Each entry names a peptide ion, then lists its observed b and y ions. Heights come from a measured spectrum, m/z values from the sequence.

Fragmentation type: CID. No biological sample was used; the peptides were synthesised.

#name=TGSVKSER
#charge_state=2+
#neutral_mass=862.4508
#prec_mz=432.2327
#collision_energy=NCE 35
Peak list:
159.076	16 (b2),
175.119	32 (y1),
246.108	23 (b3),
260.148	7 (y4^2+),
304.162	9 (y2),
309.682	12 (y5^2+),
345.177	7 (b4),
353.198	89 (y6^2+),
381.709	58 (y7^2+),
391.194	79 (y3),
473.272	4 (b5),
519.289	100 (y4),
560.304	4 (b6),
618.357	33 (y5),
689.346	14 (b7),
705.389	16 (y6),
762.410	4 (y7)
//

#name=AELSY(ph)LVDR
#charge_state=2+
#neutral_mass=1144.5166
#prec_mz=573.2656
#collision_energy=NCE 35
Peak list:
175.119	3 (y1),
201.087	17 (b2),
290.146	13 (y2),
314.171	11 (b3),
389.214	8 (y3),
401.203	6 (b4),
416.684	2 (y6^2+),
473.226	100 (y7^2+),
502.298	11 (y4),
537.747	2 (y8^2+),
644.233	3 (b5),
745.328	20 (y5),
757.317	5 (b6),
832.360	59 (y6),
856.385	11 (b7),
945.444	39 (y7),
971.412	6 (b8)
//

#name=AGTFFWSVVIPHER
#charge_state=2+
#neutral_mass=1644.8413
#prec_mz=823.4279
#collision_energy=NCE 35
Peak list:
304.162	1 (y2),
441.220	1 (y3),
524.250	2 (b5),
538.273	100 (y4),
635.341	3 (y10^2+),
651.357	31 (y5),
708.875	8 (y11^2+),
710.330	8 (b6),
750.426	29 (y6),
759.399	3 (y12^2+),
787.909	2 (y13^2+),
797.362	4 (b7),
849.494	12 (y7),
896.430	5 (b8),
936.526	26 (y8),
995.499	13 (b9),
1108.583	16 (b10),
1122.605	20 (y9),
1269.674	4 (y10),
1342.694	2 (b12),
1471.737	2 (b13)
//

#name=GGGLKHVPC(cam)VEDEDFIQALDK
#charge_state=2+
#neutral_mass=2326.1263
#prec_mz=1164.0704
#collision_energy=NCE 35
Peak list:
375.224	1 (y3),
413.251	2 (b5),
446.261	4 (y4),
574.320	3 (y5),
649.378	58 (b7),
687.404	3 (y6),
746.431	2 (b8),
747.338	1 (b14^2+),
834.472	18 (y7),
839.885	3 (y14^2+),
877.414	3 (b16^2+),
906.461	1 (b9),
941.444	6 (b17^2+),
949.499	7 (y8),
957.949	14 (y16^2+),
976.962	13 (b18^2+),
1005.530	6 (b10),
1021.996	5 (y17^2+),
1033.504	21 (b19^2+),
1078.542	22 (y9),
1091.018	62 (b20^2+),
1107.049	3 (y19^2+),
1134.572	7 (b11),
1135.560	6 (y20^2+),
1193.568	6 (y10),
1249.599	17 (b12),
1322.611	6 (y11),
1378.642	4 (b13),
1421.679	2 (y12),
1493.669	14 (b14),
1581.710	2 (y13),
1640.737	3 (b15),
1678.763	100 (y14),
1753.821	7 (b16),
1777.831	9 (y15),
1881.880	5 (b17),
1914.890	8 (y16),
1952.917	2 (b18)
//